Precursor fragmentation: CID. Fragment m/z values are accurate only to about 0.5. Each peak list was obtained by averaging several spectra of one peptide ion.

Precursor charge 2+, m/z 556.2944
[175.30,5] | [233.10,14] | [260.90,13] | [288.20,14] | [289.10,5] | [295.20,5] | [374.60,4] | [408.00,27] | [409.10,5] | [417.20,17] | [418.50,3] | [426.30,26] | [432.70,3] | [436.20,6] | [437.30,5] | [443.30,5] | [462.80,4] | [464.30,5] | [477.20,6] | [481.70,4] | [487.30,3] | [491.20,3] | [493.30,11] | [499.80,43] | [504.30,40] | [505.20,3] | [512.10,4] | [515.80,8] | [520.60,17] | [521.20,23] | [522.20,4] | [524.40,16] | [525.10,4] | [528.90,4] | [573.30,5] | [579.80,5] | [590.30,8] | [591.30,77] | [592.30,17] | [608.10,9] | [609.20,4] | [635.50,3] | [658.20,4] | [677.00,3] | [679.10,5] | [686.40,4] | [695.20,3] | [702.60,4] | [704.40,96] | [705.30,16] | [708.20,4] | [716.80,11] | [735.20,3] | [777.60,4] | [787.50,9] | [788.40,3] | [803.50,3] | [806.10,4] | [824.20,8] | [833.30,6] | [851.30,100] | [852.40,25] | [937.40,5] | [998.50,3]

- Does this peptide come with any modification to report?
  Affirmative: oxidation on M3.

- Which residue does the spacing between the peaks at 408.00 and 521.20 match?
  Observed difference: 113.20. Matching residue: leucine or isoleucine (L/I). Residue mass: 113.08.

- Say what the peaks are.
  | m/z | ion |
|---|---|
| 233.10 | a2 |
| 260.90 | b2 |
| 288.20 | y2 |
| 408.00 | b3 |
| 409.10 | b3 isotope |
| 417.20 | y3 |
| 426.30 | y7(2+) |
| 493.30 | a4 |
| 499.80 | y8(2+) |
| 504.30 | y4 |
| 505.20 | y4 isotope |
| 521.20 | b4 |
| 522.20 | b4 isotope |
| 573.30 | y5-H2O |
| 590.30 | b5-H2O |
| 591.30 | y5 |
| 592.30 | y5 isotope |
| 608.10 | b5 |
| 609.20 | b5 isotope |
| 686.40 | y6-H2O |
| 695.20 | b6 |
| 704.40 | y6 |
| 705.30 | y6 isotope |
| 824.20 | b7 |
| 833.30 | y7-H2O |
| 851.30 | y7 |
| 852.40 | y7 isotope |
| 937.40 | b8 |
| 998.50 | y8 |

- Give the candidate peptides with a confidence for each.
  * IFM(ox)LSSELR	0.99

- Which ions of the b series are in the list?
  b2, b3, b4, b5, b6, b7 and b8.

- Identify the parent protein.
  Uncharacterized protein YbdF (ybdF, P0AAT2), residues 39 to 47.